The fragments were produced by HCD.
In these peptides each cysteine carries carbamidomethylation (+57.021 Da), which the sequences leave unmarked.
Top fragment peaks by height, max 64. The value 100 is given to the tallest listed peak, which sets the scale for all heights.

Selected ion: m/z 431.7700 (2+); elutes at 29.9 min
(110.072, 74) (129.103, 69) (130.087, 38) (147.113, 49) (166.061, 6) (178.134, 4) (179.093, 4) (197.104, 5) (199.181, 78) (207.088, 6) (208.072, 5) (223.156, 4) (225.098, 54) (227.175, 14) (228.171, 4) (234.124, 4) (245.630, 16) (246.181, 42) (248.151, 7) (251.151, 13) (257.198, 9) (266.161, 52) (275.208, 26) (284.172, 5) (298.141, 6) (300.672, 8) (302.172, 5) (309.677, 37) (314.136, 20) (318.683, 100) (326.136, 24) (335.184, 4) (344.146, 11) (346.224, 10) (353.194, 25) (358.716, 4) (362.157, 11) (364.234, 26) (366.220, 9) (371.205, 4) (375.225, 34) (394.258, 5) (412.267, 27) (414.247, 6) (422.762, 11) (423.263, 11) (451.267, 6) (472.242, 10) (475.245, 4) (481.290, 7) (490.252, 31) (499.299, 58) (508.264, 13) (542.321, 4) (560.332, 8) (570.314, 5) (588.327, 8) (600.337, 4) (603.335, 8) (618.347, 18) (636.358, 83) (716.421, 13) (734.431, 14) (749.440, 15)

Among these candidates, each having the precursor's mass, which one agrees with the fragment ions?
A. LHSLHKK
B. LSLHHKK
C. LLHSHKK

Best fit: C
A count of matched b and y ions gives 10 for A, 9 for B and 14 for C.

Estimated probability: 90%
Labelled peaks: y1 (147.113) | y2 (275.208) | y3 (412.267) | y4 (499.299) | y5 (636.358) | y5++ (318.683) | y6 (749.440) | y6++ (375.225) | b2 (227.175) | b3 (364.234) | b4 (451.267) | b5 (588.327) | b6 (716.421) | b6++ (358.716) | y1-H2O (129.103) | y1-NH3 (130.087) | y2-H2O (257.198) | y3-H2O (394.258) | y4-H2O (481.290) | y5-H2O (618.347) | y5-H2O++ (309.677) | y6-H2O++ (366.220) | b3-H2O (346.224) | b5-H2O (570.314) | a2 (199.181) | a5 (560.332) | parent-H2O++ (422.762) | internal-HS-CO (197.104) | internal-HS-H2O (207.088) | internal-LH-CO (223.156) | internal-HS (225.098) | internal-LH (251.151) | internal-HK (266.161) | internal-SHK-H2O (335.184) | internal-HSH-H2O (344.146) | internal-SHK (353.194) | internal-HSH (362.157) | internal-LHSH (475.245) | internal-HSHK (490.252) | immonium H (110.072) | parent-H2O++ M+1 (423.263)